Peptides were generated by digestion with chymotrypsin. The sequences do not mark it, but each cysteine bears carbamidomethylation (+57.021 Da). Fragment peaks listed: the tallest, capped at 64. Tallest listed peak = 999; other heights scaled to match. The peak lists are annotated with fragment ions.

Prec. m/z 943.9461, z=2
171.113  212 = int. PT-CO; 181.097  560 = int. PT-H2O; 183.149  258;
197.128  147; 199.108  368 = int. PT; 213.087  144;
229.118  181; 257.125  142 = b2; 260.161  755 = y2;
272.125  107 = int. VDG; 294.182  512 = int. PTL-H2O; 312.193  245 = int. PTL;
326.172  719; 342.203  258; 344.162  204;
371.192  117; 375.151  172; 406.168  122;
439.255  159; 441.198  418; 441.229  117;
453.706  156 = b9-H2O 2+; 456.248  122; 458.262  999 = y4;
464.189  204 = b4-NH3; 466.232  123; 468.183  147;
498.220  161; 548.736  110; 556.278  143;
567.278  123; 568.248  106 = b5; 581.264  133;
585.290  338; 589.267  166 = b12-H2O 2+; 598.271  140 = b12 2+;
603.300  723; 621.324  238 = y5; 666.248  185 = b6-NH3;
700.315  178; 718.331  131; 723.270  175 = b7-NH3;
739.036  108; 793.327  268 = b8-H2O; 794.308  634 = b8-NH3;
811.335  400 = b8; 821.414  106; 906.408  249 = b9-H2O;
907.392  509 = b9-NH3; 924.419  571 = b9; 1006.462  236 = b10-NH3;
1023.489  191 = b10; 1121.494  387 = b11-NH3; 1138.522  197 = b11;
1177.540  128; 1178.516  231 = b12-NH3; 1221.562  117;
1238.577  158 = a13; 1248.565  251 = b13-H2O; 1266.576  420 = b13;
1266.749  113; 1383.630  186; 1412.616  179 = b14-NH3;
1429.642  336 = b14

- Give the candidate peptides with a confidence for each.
  QQSHSDGALVDGAYPTLQ (99%)

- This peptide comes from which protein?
  Major sperm protein (vpr-1, O44782), residues 209 to 226.

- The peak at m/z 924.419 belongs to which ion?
  m/z 924.419 is due to b9, that is, the first 9 residues (QQSHSDGAL), charge 1+.

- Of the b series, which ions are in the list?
  b2, b5, b8, b9, b10, b11, b12, b13 and b14.

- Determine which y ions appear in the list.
  y2, y4 and y5.